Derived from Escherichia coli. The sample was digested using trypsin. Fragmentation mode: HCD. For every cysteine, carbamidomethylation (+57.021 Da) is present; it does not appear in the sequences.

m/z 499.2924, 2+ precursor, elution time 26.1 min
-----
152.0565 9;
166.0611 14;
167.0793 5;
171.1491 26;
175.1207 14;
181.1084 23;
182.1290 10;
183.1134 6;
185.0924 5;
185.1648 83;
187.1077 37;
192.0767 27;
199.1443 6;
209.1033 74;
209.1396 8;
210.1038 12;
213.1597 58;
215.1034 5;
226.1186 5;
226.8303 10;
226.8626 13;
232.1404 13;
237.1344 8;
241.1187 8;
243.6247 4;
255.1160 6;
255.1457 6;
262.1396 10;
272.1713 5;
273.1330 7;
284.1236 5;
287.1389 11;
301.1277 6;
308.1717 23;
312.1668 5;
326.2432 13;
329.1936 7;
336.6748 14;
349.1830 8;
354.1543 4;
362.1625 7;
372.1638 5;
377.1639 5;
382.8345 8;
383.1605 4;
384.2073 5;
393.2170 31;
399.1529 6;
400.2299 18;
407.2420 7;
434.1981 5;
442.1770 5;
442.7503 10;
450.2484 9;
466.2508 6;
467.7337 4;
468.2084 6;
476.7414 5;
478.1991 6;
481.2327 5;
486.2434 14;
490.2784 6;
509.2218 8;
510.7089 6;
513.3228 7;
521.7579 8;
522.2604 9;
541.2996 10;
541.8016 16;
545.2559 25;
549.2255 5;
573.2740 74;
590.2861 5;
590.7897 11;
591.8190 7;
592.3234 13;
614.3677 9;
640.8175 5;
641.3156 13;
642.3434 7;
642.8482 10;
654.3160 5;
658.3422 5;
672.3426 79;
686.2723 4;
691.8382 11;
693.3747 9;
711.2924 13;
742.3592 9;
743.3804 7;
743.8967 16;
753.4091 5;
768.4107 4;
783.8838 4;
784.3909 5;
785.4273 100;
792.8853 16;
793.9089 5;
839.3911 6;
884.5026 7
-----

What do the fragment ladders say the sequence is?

Precursor: m/z 499.2924; charge: 2+; neutral mass: 996.570 Da.

y series | from C-terminus | start H2O + H+ (19.018):
y1 175.1207: +156.1029 = R
y3 349.1830: +174.0623 = possibly S + S
y4 486.2434: +137.0604 = H
y5 573.2740: +87.0306 = S
y6 672.3426: +99.0686 = V
y7 785.4273: +113.0847 = L/I
y8 884.5026: +99.0753 = V
Step from the final y ion to the whole peptide (MH+): 113.07 = L/I

The b-ion series, read from the N-terminus, with a start of 1.007 (one proton):
b2 213.1597: +212.1524 = tentatively L/I + V, order unknown
b3 326.2432: +113.0835 = L/I

From these steps alone: LVLVSH(174.0623 Da)R. Each L may be isoleucine.

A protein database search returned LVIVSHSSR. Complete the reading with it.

SS weighs 174.064, for the gap of 174.0623.
The peptide's calculated mass is 996.572 Da.

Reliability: 99%
Ions assigned: y1+ (175.1207) | y3+ (349.1830) | y4+ (486.2434) | y4++ (243.6247) | y5+ (573.2740) | y5++ (287.1389) | y6+ (672.3426) | y6++ (336.6748) | y7+ (785.4273) | y7++ (393.2170) | y8+ (884.5026) | y8++ (442.7503) | b2+ (213.1597) | b3+ (326.2432) | y7-H2O++ (384.2073) | a2+ (185.1648)